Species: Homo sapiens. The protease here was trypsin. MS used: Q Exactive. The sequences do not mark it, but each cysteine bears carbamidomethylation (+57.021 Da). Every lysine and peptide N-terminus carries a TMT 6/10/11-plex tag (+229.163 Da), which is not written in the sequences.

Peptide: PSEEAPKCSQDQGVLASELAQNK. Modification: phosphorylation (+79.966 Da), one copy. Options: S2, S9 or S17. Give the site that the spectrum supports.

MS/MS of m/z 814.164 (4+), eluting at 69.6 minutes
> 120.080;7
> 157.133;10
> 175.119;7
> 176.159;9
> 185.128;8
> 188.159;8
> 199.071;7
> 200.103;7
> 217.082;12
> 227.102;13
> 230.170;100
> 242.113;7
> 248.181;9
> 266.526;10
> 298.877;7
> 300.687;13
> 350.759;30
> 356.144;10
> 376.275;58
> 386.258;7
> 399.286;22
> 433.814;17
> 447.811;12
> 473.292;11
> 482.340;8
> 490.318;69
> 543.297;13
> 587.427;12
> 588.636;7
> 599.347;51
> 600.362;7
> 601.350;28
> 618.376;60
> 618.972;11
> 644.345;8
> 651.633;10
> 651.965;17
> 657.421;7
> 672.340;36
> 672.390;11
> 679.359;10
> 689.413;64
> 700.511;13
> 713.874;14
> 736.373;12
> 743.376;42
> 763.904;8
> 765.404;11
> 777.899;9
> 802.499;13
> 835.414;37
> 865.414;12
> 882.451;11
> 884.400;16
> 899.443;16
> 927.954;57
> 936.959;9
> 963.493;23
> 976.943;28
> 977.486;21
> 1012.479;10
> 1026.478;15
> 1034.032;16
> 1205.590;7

The modified residue is S9: PSEEAPKCS(ph)QDQGVLASELAQNK. Localization to S9 is in line with b_7++ at 599.347, b_4 at 672.340 and b_5 at 743.376; localization to S2 is not. Ion evidence (b_11++ at 884.400, b_13++ at 976.943 and b_14++ at 1026.478) fits S9, not S17.

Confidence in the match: 99%
Peaks accounted for: 157.133: internal LA-CO; 185.128: internal LA; 199.071: internal SE-H2O; 200.103: internal AQ; 217.082: internal SE; 230.170: intact tag; 376.275: y_1; 386.258: a_2; 473.292: y_2-NH3; 490.318: y_2; 543.297: b_3; 599.347: b_7++; 600.362: y_3-H2O; 601.350: y_3-NH3; 618.376: y_3; 644.345: a_4; 672.340: b_4; 672.390: y_4-NH3; 679.359: b_8++; 689.413: y_4; 713.874: b_9-H3PO4++; 743.376: b_5; 777.899: b_10-H3PO4++; 802.499: y_5; 835.414: b_11-H3PO4++; 884.400: b_11++; 899.443: b_12-H3PO4++; 927.954: b_13-H3PO4++; 976.943: b_13++; 977.486: b_14-H3PO4++; 1026.478: b_14++; 1034.032: b_15-H3PO4++